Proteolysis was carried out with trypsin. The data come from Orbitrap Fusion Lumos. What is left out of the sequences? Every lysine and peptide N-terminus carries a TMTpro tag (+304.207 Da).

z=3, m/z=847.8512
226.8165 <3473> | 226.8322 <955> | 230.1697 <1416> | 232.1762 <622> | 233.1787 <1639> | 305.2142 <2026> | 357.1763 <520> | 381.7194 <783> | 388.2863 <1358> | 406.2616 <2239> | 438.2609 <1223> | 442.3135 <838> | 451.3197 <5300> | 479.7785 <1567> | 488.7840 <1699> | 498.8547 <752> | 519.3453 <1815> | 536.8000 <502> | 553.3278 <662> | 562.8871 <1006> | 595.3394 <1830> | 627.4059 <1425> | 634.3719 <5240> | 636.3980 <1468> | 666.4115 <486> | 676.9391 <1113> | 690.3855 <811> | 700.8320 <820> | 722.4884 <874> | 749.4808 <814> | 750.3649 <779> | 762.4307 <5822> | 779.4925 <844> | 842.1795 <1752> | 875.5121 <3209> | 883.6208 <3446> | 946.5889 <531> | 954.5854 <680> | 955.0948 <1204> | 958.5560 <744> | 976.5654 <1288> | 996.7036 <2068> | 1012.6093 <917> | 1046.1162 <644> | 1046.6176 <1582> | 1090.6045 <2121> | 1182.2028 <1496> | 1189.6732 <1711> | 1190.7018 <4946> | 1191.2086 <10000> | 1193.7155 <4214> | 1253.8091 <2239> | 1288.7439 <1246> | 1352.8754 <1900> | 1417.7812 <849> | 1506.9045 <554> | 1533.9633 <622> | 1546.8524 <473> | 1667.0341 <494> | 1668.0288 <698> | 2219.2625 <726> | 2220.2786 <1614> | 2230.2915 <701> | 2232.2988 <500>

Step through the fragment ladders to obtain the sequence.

Precursor neutral mass is 2540.532 Da (m/z 847.8512, charge state 3+).

Reading the y ions from the C-terminus, with water plus a proton (19.018) as the start:
y1 451.3197: +432.3019 = K(+304.21)
y2 883.6208: +432.3011 = K(+304.21)
y3 996.7036: +113.0828 = L/I
y5 1253.8091: +257.1055 = a mass that would fit A + W, or E + Q
y6 1352.8754: +99.0663 = V
y 1667.0341: +314.1587 = an open gap
Beyond the last y ion, up to the whole peptide (MH+): 874.50 = an open gap

b series | from N-terminus | start H+ (1.007):
b1 406.2616: +405.2543 = T with the terminal +304.21
b2 519.3453: +113.0837 = L/I
b3 634.3719: +115.0266 = D
b4 762.4307: +128.0588 = Q
b5 875.5121: +113.0814 = L/I
b6 976.5654: +101.0533 = T
b7 1090.6045: +114.0391 = N
b8 1189.6732: +99.0687 = V
b9 1288.7439: +99.0707 = V
b10 1417.7812: +129.0373 = E

b 1417.7812 plus y 996.7036 differs from the neutral mass plus two protons by 128.06 = Q

Calculated mass 2540.536 Da; matched peptide TIDQITNVVEQIKK. Caveat: nothing in these steps tells L from I.

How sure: 99%
Fragment ions: {"305.21": "cleaved tag", "357.18": "int. IDQ", "406.26": "b1", "442.31": "y2++", "451.32": "y1", "498.85": "y3++", "519.35": "b2", "562.89": "y4++", "627.41": "y5++", "634.37": "b3", "676.94": "y6++", "762.43": "b4", "842.18": "parent-NH3+++", "875.51": "b5", "883.62": "y2", "954.59": "y11++", "955.09": "y11++ M+1", "958.56": "b6-H2O", "976.57": "b6", "996.70": "y3", "1046.12": "b13++", "1046.62": "b13++ M+1", "1090.60": "b7", "1189.67": "b8", "1253.81": "y5", "1288.74": "b9", "1352.88": "y6", "1417.78": "b10", "1667.03": "y9", "1668.03": "y9 M+1"}